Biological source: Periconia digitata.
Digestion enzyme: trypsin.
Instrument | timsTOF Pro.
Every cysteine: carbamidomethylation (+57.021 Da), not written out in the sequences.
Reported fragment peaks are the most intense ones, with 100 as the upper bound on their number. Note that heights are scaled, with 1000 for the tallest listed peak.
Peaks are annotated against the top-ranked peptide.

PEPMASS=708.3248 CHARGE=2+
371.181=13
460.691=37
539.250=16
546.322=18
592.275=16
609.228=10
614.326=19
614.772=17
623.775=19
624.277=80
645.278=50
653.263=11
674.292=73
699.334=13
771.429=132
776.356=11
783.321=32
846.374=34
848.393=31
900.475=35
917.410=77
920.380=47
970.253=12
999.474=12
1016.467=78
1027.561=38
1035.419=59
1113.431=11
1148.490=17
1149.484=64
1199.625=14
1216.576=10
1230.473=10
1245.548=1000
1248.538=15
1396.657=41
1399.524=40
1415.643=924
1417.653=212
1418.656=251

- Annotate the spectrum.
  460.691 y(7)++
539.250 y(4)
614.772 y(10)-NH3++
699.334 p-H2O++
783.321 y(6)
920.380 y(7)
1035.419 y(8)
1148.490 y(9)
1245.548 y(10)
1415.643 p

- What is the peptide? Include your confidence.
  * AVPLDHEDSNYR 99%

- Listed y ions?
  y4, y6, y7, y8, y9 and y10.